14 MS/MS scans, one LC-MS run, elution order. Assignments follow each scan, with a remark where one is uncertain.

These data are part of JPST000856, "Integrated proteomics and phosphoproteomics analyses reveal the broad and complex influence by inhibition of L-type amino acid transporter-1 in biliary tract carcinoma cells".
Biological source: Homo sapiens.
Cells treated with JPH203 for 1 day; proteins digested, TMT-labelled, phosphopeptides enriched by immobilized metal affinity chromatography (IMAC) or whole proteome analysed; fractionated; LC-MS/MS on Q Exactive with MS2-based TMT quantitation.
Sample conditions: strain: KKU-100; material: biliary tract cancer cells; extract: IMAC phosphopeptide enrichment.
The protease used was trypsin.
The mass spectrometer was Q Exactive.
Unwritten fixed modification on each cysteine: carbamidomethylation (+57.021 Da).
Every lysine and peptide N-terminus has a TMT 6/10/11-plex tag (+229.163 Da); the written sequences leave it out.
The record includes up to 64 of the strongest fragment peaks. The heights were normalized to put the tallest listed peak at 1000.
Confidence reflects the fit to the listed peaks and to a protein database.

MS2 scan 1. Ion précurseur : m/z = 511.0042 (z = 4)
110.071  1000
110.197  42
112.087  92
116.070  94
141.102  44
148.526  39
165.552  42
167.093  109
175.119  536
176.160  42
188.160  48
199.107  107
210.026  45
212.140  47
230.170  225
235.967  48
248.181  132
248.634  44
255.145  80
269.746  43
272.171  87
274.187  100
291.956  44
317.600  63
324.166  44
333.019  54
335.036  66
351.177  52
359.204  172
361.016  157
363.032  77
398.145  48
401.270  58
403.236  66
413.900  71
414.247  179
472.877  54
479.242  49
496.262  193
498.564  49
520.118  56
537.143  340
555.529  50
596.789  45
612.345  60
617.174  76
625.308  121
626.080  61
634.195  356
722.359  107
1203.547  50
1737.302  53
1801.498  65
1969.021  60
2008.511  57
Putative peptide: GGRS(ph)PRPGSSAPEHSPR - weak / GGRSPRPGS(ph)SAPEHSPR - very weak / GGRSPRPGSS(ph)APEHSPR - very weak
Assignments for the leading candidate: imm. H (110.071); y1 (175.119); tag ion (230.170); y4 (496.262); y3 (359.204); y5 (625.308); y6 (722.359); imm. R-NH3 (112.087); y2 (272.171); y2-NH3 (255.145); y4-NH3 (479.242); y4²⁺ (248.634)

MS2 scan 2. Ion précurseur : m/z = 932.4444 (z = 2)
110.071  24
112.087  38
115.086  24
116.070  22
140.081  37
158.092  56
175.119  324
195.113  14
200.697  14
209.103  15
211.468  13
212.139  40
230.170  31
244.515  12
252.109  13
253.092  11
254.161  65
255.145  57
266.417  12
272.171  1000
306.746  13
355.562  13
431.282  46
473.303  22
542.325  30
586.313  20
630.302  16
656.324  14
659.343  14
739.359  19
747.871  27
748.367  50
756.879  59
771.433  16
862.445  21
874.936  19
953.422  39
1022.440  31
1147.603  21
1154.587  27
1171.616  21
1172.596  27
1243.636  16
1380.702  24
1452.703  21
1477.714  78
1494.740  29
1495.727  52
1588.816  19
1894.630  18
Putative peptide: SRS(ph)PNRFDAHDPR - strong / S(ph)RSPNRFDAHDPR - very weak
Assignments for the leading candidate: y2 (272.171); y1 (175.119); b10 (1477.714); y2-H2O (254.161); y2-NH3 (255.145); y1-NH3 (158.092); imm. R-NH3 (112.087); tag ion (230.170); b3-H3PO4 (542.325); b11-H3PO4 (1494.740); b11-H3PO4²⁺ (747.871); b7 (1154.587); imm. H (110.071); b2 (473.303); b8-H3PO4 (1171.616); b8-H3PO4²⁺ (586.313); b10²⁺ (739.359); PNRFD internal (630.302); AH internal (209.103)

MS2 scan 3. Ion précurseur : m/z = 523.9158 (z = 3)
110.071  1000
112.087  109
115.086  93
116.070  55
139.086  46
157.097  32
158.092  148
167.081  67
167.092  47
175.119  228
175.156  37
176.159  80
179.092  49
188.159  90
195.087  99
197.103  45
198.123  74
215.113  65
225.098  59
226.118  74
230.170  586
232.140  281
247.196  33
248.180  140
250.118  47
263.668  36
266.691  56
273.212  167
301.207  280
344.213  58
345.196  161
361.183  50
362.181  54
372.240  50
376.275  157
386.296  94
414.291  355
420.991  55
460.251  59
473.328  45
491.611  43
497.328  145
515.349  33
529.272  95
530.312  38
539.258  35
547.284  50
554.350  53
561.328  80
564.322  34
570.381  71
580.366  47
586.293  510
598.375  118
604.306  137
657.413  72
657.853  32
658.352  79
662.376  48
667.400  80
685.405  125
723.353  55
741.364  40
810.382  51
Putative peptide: ALM(ox)TS(ph)HGSVEGR - moderate / ALM(ox)TSHGS(ph)VEGR - very weak
Assignments for the leading candidate: imm. H (110.071); tag ion (230.170); y6-H2O (586.293); b2 (414.291); y2 (232.140); b1 (301.207); y1 (175.119); a1 (273.212); y1-NH3 (158.092); b3-CH4SO (497.328); y6 (604.306); b4-CH4SO (598.375); imm. R-NH3 (112.087); HG internal (195.087); y5-H2O (529.272); a2 (386.296); b3 (561.328); y2-NH3 (215.113); y4 (460.251); y7-H2O (723.353); y7-H2O²⁺ (362.181); y8-H3PO4 (810.382); y3 (361.183); y5 (547.284); b4 (662.376); HG-CO internal (167.092); y7 (741.364)

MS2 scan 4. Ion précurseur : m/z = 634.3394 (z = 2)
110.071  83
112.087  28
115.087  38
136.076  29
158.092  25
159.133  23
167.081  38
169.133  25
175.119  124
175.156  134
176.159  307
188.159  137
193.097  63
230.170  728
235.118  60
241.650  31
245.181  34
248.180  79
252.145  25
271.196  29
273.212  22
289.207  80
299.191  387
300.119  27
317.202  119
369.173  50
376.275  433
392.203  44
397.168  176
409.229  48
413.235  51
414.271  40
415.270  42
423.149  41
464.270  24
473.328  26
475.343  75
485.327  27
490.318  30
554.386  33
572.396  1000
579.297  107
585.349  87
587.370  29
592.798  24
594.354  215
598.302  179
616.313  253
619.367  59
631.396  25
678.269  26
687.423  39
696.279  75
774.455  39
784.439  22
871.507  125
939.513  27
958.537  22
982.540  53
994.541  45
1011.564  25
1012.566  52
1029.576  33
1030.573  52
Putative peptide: S(ph)DPSVPK - strong / S(ph)PDSVPK - very weak
Assignments for the leading candidate: y3 (572.396); tag ion (230.170); y1 (376.275); b4-H3PO4 (598.302); b1 (397.168); y6 (871.507); precursor-H3PO4²⁺ (585.349); b4 (696.279); a1 (369.173); y3-H2O (554.386); DPS internal (300.119); b4-H2O (678.269); y2 (473.328)

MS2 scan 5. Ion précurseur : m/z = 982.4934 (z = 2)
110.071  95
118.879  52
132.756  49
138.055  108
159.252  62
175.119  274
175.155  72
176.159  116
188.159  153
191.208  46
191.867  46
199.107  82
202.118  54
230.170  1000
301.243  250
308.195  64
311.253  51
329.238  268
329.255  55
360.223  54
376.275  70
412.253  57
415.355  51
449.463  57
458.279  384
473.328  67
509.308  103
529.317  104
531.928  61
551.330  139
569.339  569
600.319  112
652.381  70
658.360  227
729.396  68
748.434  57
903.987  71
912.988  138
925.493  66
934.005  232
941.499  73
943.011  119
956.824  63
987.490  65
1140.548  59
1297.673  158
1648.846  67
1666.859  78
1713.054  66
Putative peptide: VEAEAGGSGART(ph)PPLSR - strong
Assignments: tag ion (230.170); y5 (569.339); b2 (458.279); y1 (175.119); b1 (329.238); a1 (301.243); b4 (658.360); b12-H3PO4 (1297.673); y5-H2O (551.330); b3 (529.317); y6-H3PO4 (652.381); b5 (729.396); b9 (987.490); PPL internal (308.195)

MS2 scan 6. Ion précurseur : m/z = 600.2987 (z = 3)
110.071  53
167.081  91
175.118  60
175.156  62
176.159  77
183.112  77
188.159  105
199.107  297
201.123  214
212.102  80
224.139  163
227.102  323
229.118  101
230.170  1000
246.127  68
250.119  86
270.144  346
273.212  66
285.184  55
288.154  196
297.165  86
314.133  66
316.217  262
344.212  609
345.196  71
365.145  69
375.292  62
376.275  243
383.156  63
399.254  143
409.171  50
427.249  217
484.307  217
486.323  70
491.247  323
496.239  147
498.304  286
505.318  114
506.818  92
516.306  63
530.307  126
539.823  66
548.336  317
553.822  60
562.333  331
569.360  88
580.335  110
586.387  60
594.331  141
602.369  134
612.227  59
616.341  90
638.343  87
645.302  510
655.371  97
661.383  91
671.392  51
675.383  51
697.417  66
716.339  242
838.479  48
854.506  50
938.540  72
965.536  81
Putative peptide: NM(ox)PNKQPESS(ph)L - moderate / NM(ox)PNKQPES(ph)SL - very weak
Assignments for the leading candidate: tag ion (230.170); b1 (344.212); b2 (491.247); a1 (316.217); b2-CH4SO (427.249); y2-H3PO4 (201.123); y3-H3PO4 (288.154); b6²⁺ (594.331); b5²⁺ (530.307); b4-CH4SO (638.343); y5 (612.227)

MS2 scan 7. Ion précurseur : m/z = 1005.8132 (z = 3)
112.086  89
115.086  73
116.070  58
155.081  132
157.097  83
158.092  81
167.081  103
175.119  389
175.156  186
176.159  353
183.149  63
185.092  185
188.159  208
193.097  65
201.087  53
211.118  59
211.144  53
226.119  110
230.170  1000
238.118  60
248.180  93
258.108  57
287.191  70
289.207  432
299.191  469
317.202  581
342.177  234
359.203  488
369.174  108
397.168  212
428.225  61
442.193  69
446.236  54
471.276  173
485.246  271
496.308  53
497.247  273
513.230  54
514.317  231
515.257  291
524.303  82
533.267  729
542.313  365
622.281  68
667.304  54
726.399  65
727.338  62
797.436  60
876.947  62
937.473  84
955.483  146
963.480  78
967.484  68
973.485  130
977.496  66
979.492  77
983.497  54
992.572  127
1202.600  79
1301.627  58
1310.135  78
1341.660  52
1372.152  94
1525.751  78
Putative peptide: SPGAPSAGEAEARPS(ph)PSTTPLPDSSPSR - weak / SPGAPSAGEAEARPSPSTT(ph)PLPDSSPSR - very weak / SPGAPS(ph)AGEAEARPSPSTTPLPDSSPSR - very weak
Assignments for the leading candidate: tag ion (230.170); y5 (533.267); b1 (317.202); y3 (359.203); a1 (289.207); y1 (175.119); b4 (542.313); y5-H2O (515.257); y3-NH3 (342.177); a4 (514.317); PS internal (185.092); b3 (471.276); y9 (955.483); PG internal (155.081); PGA internal (226.119); PS-H2O internal (167.081); imm. R-NH3 (112.086); y9-H2O (937.473); PS-CO internal (157.097); b4-H2O (524.303); y1-NH3 (158.092); PSAGE internal (442.193); b6 (726.399); PL-CO internal (183.149); y7-H2O (727.338); y4-H2O (428.225); b7 (797.436); AGE internal (258.108); PSAGEA internal (513.230); b9 (983.497); y4 (446.236); PL internal (211.144); EA internal (201.087); y13 (1341.660)

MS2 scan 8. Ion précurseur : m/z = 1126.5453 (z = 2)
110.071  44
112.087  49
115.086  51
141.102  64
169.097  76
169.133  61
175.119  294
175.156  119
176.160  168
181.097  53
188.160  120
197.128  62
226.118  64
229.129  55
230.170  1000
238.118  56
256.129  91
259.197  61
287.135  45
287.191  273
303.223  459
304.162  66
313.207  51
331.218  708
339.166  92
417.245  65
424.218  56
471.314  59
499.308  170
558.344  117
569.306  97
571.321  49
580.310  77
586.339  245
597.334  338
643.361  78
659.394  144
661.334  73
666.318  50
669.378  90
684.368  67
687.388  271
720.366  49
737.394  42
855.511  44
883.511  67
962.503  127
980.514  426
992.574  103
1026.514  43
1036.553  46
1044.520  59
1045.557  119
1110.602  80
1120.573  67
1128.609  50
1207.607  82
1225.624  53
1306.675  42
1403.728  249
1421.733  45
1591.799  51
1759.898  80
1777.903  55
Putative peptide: TPASTPVSGTPQAS(ph)PM(ox)IER - moderate / TPASTPVSGT(ph)PQASPM(ox)IER - very weak / TPASTPVS(ph)GTPQASPM(ox)IER - very weak
Assignments for the leading candidate: tag ion (230.170); b1 (331.218); a1 (303.223); y5-CH4SO (597.334); y1 (175.119); b5 (687.388); b4 (586.339); b3 (499.308); a5 (659.394); a4 (558.344); PAS internal (256.129); b5-H2O (669.378); b10-H2O (1110.602); y5 (661.334); b7 (883.511); y2 (304.162); y3 (417.245); a3 (471.314); PAS-H2O internal (238.118); b10 (1128.609); imm. R-NH3 (112.087); y2-NH3 (287.135); a7 (855.511)

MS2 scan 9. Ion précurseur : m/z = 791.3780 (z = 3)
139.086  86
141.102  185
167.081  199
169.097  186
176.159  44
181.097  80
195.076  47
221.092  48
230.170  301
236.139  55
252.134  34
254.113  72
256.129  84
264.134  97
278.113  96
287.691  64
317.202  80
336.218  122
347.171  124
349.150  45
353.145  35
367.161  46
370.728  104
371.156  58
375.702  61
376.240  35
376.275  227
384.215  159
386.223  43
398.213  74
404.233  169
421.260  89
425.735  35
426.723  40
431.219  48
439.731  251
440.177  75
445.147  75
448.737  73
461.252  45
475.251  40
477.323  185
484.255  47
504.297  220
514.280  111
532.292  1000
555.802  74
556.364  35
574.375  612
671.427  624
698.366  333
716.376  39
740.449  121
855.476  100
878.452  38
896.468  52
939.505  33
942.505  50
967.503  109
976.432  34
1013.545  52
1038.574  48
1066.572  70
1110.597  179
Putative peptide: SSQPS(ph)PTAVPASDS(ph)PPTK - strong / SSQPSPT(ph)AVPASDS(ph)PPTK - very weak
Assignments for the leading candidate: b3 (532.292); y4 (671.427); y3 (574.375); b5-H3PO4 (698.366); tag ion (230.170); y1 (376.275); a3 (504.297); PA internal (169.097); y2 (477.323); PA-CO internal (141.102); y9-H3PO4 (1110.597); b2 (404.233); y4²⁺ (336.218); y5-H3PO4 (740.449); b3-H2O (514.280); b8-H3PO4 (967.503); y5-H3PO4²⁺ (370.728); y6-H3PO4 (855.476); PAS internal (256.129); b1 (317.202); y9-H3PO4²⁺ (555.802); b9-H3PO4 (1066.572); y3²⁺ (287.691); PASD internal (371.156); y8-H3PO4 (1013.545); b7-H3PO4 (896.468); y7-H3PO4 (942.505); b2-H2O (386.223); a2 (376.240); y3-H2O (556.364); b7-H2O (976.432)

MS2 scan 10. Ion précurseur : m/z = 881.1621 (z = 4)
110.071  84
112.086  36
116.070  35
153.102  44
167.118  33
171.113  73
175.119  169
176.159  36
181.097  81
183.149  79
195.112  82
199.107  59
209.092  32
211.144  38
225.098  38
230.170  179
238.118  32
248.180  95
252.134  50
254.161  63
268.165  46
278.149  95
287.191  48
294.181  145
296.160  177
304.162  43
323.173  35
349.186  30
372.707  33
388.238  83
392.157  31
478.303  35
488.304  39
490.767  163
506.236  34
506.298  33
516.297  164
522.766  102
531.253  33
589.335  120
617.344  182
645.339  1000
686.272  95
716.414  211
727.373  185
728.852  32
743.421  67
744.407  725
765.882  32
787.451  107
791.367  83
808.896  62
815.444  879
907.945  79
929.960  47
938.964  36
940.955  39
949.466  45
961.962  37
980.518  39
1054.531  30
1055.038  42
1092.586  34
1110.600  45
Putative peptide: GTQEVAPPTPLT(ph)PTSHTANTS(ph)PRPVSGM(ox)ER - very weak / GTQEVAPPTPLT(ph)PTS(ph)HTANTSPRPVSGM(ox)ER - very weak / GTQEVAPPTPLT(ph)PT(ph)SHTANTSPRPVSGM(ox)ER - very weak / GTQEVAPPTPLT(ph)PTSHT(ph)ANTSPRPVSGM(ox)ER - very weak
Assignments for the leading candidate: b4 (645.339); b6 (815.444); b5 (744.407); a5 (716.414); y7-CH4SO (727.373); a4 (617.344); tag ion (230.170); PPT internal (296.160); y1 (175.119); b3 (516.297); y9-CH4SO²⁺ (490.767); a6 (787.451); y9²⁺ (522.766); PPT-H2O internal (278.149); imm. H (110.071); b2 (388.238); y7 (791.367); PP internal (195.112); PT-H2O internal (181.097); PL-CO internal (183.149); VA internal (171.113); PR internal (254.161); PT internal (199.107); b1 (287.191); VAP internal (268.165); b9 (1110.600); y2 (304.162); a3 (488.304); PL internal (211.144); SH internal (225.098); y18-H3PO4²⁺ (961.962); imm. R-NH3 (112.086); b9-H2O (1092.586); PPTPL internal (506.298); PP-CO internal (167.118); y5-CH4SO (531.253); PLT(ph) internal (392.157)

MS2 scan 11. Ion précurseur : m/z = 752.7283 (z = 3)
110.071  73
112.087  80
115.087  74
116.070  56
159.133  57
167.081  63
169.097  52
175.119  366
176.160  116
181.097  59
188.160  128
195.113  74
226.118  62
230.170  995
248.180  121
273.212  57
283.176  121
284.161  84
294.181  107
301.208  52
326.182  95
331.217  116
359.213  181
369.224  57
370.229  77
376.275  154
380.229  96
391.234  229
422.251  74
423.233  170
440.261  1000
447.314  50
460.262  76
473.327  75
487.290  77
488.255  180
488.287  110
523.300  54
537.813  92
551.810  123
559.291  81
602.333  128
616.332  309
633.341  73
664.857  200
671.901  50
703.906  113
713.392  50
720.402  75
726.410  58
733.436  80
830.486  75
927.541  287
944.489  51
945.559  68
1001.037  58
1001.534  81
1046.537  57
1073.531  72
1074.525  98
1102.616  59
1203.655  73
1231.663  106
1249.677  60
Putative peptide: EEAGKEEPPPLT(ph)PPAR - very strong
Assignments: y4 (440.261); tag ion (230.170); y1 (175.119); b7²⁺ (616.332); y9-H3PO4 (927.541); b8²⁺ (664.857); b1 (359.213); b2 (488.255); y4-NH3 (423.233); b6²⁺ (551.810); a1 (331.217); b7 (1231.663); y3-NH3 (326.182); b3 (559.291); y7-H3PO4 (733.436); imm. R-NH3 (112.087); b5²⁺ (487.290); a2 (460.262); y8-H3PO4 (830.486); y4-H2O (422.251); PP internal (195.113); a7 (1203.655); b6 (1102.616); y5-H3PO4 (523.300); PA internal (169.097)

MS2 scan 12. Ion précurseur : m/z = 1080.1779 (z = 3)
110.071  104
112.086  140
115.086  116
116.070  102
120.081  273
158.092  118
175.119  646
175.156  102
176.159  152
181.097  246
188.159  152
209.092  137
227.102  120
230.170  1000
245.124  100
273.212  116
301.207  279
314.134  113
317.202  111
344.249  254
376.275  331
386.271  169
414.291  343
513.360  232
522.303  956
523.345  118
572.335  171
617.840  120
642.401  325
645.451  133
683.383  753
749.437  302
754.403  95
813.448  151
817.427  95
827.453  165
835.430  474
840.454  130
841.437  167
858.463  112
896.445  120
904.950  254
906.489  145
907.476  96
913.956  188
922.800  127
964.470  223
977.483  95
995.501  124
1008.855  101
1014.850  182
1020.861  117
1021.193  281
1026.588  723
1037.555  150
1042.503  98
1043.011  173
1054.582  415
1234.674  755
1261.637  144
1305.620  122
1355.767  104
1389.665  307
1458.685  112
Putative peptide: RGEAAGSPVPT(ph)PPRS(ph)PAQEEPTDFLSR - strong
Assignments: tag ion (230.170); y4 (522.303); b11-H3PO4 (1234.674); a9 (1026.588); y1 (175.119); y7 (835.430); b9 (1054.582); y12 (1389.665); imm. F (120.081); y16-H3PO4²⁺ (904.950); y8 (964.470); b3 (572.335); b1 (386.271); b7-NH3 (841.437); b9-NH3 (1037.555); imm. R-NH3 (112.086); b7-H2O (840.454); b11-H3PO4²⁺ (617.840); y1-NH3 (158.092); PTD internal (314.134); b7 (858.463); y13-H3PO4 (1458.685); y2-NH3 (245.124); b6-NH3 (754.403); y7-H2O (817.427)

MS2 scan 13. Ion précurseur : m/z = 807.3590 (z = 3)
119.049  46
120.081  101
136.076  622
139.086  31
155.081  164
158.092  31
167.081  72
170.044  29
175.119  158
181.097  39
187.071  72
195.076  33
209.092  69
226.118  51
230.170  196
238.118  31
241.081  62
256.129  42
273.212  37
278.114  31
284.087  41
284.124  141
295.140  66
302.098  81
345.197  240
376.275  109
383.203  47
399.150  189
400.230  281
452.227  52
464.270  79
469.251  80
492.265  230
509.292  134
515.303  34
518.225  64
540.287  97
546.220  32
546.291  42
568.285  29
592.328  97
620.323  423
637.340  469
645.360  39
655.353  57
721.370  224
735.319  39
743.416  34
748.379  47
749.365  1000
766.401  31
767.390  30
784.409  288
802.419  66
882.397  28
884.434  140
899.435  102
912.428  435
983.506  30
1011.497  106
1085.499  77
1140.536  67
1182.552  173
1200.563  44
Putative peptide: DFQEYVEPGEDFPAS(ph)PQR - very strong
Assignments: b4 (749.365); imm. Y (136.076); y6-H3PO4 (637.340); b5 (912.428); b3 (620.323); y7-H3PO4 (784.409); y3 (400.230); b1 (345.197); b2 (492.265); a4 (721.370); tag ion (230.170); PGED internal (399.150); y11-H3PO4 (1182.552); PG internal (155.081); y1 (175.119); EPG internal (284.124); a5 (884.434); b6 (1011.497); y8-H3PO4 (899.435); imm. F (120.081); a3 (592.328); y5-H3PO4 (540.287); GED internal (302.098); y4-H3PO4 (469.251); a2 (464.270); y10-H3PO4 (1085.499); GE internal (187.071); b7 (1140.536); PQ internal (226.118); y3-NH3 (383.203); GED-H2O internal (284.087); y6 (735.319); PGEDF internal (546.220); y1-NH3 (158.092); a6 (983.506)

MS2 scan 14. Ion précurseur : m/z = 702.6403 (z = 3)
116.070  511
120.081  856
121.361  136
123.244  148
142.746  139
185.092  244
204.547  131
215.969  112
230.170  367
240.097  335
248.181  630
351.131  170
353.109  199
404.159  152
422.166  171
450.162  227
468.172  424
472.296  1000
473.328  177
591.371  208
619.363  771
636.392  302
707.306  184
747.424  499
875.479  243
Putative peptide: LEFQQQLGEAPS(ph)DAS(ph)P - strong
Assignments: b2 (472.296); imm. F (120.081); b3 (619.363); y1 (116.070); b4 (747.424); tag ion (230.170); y2-H3PO4 (185.092); b5 (875.479); a3 (591.371)